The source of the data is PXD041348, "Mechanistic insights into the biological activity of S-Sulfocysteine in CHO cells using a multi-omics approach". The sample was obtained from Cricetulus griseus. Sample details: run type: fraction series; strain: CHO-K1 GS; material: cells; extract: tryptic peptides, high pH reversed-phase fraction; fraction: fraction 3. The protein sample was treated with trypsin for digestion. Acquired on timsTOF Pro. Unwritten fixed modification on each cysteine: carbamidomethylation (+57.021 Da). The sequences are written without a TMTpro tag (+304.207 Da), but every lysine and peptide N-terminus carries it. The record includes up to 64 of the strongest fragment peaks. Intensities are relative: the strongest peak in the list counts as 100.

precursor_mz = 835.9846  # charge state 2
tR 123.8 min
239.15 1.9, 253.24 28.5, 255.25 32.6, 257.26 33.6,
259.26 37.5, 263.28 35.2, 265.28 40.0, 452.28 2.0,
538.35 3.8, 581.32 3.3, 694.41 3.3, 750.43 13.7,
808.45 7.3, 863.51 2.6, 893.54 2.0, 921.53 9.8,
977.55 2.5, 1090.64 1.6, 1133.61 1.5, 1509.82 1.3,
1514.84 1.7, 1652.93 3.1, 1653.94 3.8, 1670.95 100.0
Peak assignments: [(538.35, "y2 +SK"), (750.43, "y4 +PD"), (863.51, "y5 +L"), (977.55, "y6 +N"), (1090.64, "y7 +L"), (452.28, "b1 +F"), (581.32, "b2 +E"), (694.41, "b3 +L"), (808.45, "b4 +N"), (921.53, "b5 +L"), (1133.61, "b7 +PD"), (893.54, "a5"), (1670.95, "parent")]
Top candidate: FELNLPDSK
Confidence: 90%
Modifications: only the fixed ones
Share of listed intensity explained: 41%
Backbone bonds with an ion: 6 of 8
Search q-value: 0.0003
Neutral mass: 1669.955 Da
Order taken from the database: P6-D7, S8-K9